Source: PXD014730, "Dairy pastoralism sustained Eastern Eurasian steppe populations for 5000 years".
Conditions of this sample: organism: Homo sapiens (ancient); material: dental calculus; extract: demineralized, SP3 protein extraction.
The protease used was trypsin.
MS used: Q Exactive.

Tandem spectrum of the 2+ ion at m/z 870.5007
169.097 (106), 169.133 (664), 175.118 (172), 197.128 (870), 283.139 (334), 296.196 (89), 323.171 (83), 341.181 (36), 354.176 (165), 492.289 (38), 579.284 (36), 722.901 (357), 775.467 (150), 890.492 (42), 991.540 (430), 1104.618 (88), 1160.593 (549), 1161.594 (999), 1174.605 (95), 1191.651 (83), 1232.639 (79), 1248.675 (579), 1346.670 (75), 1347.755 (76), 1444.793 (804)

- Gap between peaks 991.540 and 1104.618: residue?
  The observed gap, 113.078, agrees with the residue mass of leucine or isoleucine (L/I), 113.084.

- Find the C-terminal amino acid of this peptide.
  R (arginine).

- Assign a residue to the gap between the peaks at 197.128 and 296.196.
  A gap of 99.068 fits valine (V), residue mass 99.068.

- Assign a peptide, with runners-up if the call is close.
  VPVPVGSITDLTVVTSR, very high, 99%

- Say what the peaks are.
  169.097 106 unknown
169.133 664 a2+
175.118 172 y1+
197.128 870 b2+
283.139 334 unknown
296.196 89 b3+
323.171 83 unknown
341.181 36 internal PVGS
354.176 165 unknown
492.289 38 unknown
579.284 36 unknown
722.901 357 y14++
775.467 150 y7+
890.492 42 y8+
991.540 430 y9+
1104.618 88 y10+
1160.593 549 unknown
1161.594 999 unknown
1174.605 95 unknown
1191.651 83 y11+
1232.639 79 unknown
1248.675 579 y12+
1346.670 75 unknown
1347.755 76 y13+
1444.793 804 y14+

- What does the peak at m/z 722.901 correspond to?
  What appears at m/z 722.901 is y14++, namely the last 14 residues (PVGSITDLTVVTSR), charge 2+.

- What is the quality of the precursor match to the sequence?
  A theoretical m/z of 870.4987 puts the error at +2.3 ppm.